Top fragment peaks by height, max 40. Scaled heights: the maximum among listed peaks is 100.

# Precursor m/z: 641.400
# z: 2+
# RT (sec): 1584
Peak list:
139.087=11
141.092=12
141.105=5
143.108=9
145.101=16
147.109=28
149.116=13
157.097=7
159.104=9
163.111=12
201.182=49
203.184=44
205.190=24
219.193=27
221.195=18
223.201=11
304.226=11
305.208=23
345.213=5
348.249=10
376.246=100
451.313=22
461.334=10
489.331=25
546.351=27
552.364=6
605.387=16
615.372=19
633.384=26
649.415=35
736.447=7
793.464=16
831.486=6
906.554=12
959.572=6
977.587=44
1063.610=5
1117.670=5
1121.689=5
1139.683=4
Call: [+304.2054]-ALGSPTK[+304.2054] (secure, 99%)
Theoretical neutral mass: 1280.7914 Da | Share of listed intensity explained: 49% | Backbone bonds with an ion: 6 of 6 | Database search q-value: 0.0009 | Measured neutral mass: 1280.785 Da | Order not fixed by the main ion series: none
Identified fragments: 305.208 [whole tag] | 348.249 [a1] | 376.246 [b1] | 451.313 [y1] | 461.334 [a2] | 489.331 [b2] | 546.351 [b3] | 552.364 [y2] | 605.387 [a4] | 615.372 [b4-H2O] | 633.384 [b4] | 649.415 [y3] | 736.447 [y4] | 793.464 [y5] | 831.486 [b6] | 906.554 [y6]

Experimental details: Organism(s): Capra hircus. Experimental condition: strain: Anhui white goat; material: ovary; itraq mix: prepubertal and pubertal ovaries. Digestion of the proteins employed trypsin. Instrument: Q Exactive HF.